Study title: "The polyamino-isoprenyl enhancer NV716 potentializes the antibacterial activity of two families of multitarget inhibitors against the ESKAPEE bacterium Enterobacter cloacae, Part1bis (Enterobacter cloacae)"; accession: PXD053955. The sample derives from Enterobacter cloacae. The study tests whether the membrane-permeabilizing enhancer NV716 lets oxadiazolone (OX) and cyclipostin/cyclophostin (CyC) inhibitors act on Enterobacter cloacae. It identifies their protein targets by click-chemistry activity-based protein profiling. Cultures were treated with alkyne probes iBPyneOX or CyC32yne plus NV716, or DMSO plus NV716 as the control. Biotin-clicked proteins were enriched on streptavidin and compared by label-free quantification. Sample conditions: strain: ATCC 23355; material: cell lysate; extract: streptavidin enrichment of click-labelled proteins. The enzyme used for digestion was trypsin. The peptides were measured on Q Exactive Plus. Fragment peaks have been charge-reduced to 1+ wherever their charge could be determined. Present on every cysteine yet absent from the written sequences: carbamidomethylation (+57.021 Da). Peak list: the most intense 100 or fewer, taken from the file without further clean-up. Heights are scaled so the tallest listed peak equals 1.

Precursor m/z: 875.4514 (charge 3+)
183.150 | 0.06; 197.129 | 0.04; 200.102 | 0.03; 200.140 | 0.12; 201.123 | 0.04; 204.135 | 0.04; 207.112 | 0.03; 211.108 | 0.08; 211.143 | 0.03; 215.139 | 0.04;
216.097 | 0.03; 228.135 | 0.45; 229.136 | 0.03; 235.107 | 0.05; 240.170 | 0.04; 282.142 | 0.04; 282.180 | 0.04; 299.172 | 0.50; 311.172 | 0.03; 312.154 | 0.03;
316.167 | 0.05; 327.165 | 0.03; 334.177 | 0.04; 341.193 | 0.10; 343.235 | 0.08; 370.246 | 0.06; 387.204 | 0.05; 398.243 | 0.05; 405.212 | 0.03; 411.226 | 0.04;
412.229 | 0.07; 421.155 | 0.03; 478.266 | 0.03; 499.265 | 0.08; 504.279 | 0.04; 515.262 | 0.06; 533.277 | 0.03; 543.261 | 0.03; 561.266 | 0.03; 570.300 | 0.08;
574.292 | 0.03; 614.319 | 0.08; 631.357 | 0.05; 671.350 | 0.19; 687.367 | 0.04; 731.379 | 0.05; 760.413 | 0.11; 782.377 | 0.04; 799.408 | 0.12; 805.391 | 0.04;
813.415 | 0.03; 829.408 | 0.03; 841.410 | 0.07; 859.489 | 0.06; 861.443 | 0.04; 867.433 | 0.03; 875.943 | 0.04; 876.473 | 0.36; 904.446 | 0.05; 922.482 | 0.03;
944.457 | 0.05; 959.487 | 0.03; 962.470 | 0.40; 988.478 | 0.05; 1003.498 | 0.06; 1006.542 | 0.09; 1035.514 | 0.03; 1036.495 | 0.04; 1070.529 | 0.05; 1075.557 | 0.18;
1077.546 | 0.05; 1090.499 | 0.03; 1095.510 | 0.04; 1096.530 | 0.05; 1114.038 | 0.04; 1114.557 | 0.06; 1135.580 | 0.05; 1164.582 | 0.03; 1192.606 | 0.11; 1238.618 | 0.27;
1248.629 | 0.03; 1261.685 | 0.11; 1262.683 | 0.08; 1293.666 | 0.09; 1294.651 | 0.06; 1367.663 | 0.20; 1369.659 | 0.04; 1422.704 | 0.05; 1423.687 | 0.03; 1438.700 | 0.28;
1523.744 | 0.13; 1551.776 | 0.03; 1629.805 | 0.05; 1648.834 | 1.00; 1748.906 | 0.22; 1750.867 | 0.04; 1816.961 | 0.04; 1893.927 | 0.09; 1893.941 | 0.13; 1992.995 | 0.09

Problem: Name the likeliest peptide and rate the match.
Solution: VQAVSFVGSTPIAEYIYQTASAHGK, secure, 99%

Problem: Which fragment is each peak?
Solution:
int. PI-CO: 183.150
int. QA: 200.102
a2+: 200.140
y2+: 204.135
int. SF-CO: 207.112
b2-NH3+: 211.108
int. PI: 211.143
b2+: 228.135
b2+ isotope: 229.136
int. SF: 235.107
b3-NH3+: 282.142
int. PIA: 282.180
b3+: 299.172
int. VSF-H2O: 316.167
int. VSF: 334.177
y3+: 341.193
a4+: 370.246
b4+: 398.243
int. IYQ: 405.212
int. PIAE: 411.226
y4+: 412.229
y5+: 499.265
y6+: 570.300
int. PIAEY: 574.292
y7+: 671.350
y8-NH3+: 782.377
y8+: 799.408
y9-H2O+: 944.457
b10-NH3+: 959.487
y9+: 962.470
y20++: 1070.529
y10+: 1075.557
y11+: 1238.618
y12+: 1367.663
y13+: 1438.700
y14+: 1551.776
y15+: 1648.834
y18+: 1893.941
y19+: 1992.995